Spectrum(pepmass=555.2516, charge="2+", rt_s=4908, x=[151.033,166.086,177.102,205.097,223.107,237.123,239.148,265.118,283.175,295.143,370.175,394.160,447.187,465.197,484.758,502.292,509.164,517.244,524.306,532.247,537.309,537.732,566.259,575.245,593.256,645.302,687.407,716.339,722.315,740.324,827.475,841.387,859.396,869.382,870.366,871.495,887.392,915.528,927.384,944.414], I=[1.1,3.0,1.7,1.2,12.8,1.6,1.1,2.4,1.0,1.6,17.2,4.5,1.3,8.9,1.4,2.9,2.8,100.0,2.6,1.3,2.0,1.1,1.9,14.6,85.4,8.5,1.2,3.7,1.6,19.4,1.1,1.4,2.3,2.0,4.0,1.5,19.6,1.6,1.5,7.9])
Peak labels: 166.086 y1 | 223.107 y2 | 370.175 y3 | 517.244 y4 | 645.302 y5 | 716.339 y6 | 265.118 b2 | 394.160 b3 | 465.197 b4 | 593.256 b5 | 740.324 b6 | 887.392 b7 | 944.414 b8 | 205.097 y2-H2O | 447.187 b4-H2O | 575.245 b5-H2O | 722.315 b6-H2O | 869.382 b7-H2O | 870.366 b7-NH3 | 927.384 b8-NH3 | 237.123 a2 | 859.396 a7 | 295.143 internal FF
Best candidate: TYEAQFFGF
Est. probability: 99%
Other contenders: none found
Formula: C55H68N10O15; Monoisotopic mass: 1108.4866 Da; Mass error: +1.9 ppm; Bond coverage: 7 of 8; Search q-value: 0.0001; Protein: Protein MIS12 homolog (MIS12, Q9H081); Position in protein: 7-15; Taxon: Homo sapiens

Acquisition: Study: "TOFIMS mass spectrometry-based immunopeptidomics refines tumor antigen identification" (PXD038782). The analysed material came from Homo sapiens. Experimental condition: extract: HLA ligand immunoaffinity purification; method: Orbitrap Fusion Lumos DDA. The workflow contained no protease digestion step. Which fragmentation method? CID.